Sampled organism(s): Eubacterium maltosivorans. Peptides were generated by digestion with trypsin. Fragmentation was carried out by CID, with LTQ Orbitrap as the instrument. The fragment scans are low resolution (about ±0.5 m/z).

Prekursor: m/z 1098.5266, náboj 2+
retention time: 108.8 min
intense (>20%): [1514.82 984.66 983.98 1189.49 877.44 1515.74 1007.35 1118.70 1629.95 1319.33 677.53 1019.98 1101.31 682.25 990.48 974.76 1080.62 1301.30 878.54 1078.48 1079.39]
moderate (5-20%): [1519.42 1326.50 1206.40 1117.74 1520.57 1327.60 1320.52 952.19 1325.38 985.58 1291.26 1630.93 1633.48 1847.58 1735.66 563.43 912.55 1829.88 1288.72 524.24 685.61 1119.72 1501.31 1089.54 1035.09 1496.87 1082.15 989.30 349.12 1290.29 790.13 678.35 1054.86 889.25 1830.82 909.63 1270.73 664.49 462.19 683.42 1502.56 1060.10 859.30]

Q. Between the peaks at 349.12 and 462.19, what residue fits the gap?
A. gap=113.07; residue=leucine or isoleucine (L/I); residue mass=113.08

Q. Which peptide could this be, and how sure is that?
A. SAC(pam)SFDPEVAQLSINTIC(pam)R (almost certain, 99%)

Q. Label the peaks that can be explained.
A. 349.12 [y2], 462.19 [y3], 563.43 [y4], 677.53 [y5], 678.35 [y5 isotope], 682.25 [b6], 683.42 [b6 isotope], 859.30 [y7-H2O], 877.44 [y7], 878.54 [y7 isotope], 889.25 [y15++], 989.30 [b9-H2O], 990.48 [y8], 1007.35 [b9], 1019.98 [y17++], 1054.86 [y18++], 1078.48 [b10], 1089.54 [parent-H2O++], 1118.70 [y9], 1119.72 [y9 isotope], 1189.49 [y10], 1206.40 [b11], 1270.73 [y11-H2O], 1288.72 [y11], 1319.33 [b12], 1320.52 [b12 isotope], 1496.87 [y13-H2O], 1502.56 [b14-NH3], 1514.82 [y13], 1515.74 [y13 isotope], 1629.95 [y14], 1630.93 [y14 isotope], 1829.88 [b17-H2O]

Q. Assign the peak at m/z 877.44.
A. At m/z 877.44: y7, corresponding to the last 7 residues (SINTICR), charge 1+.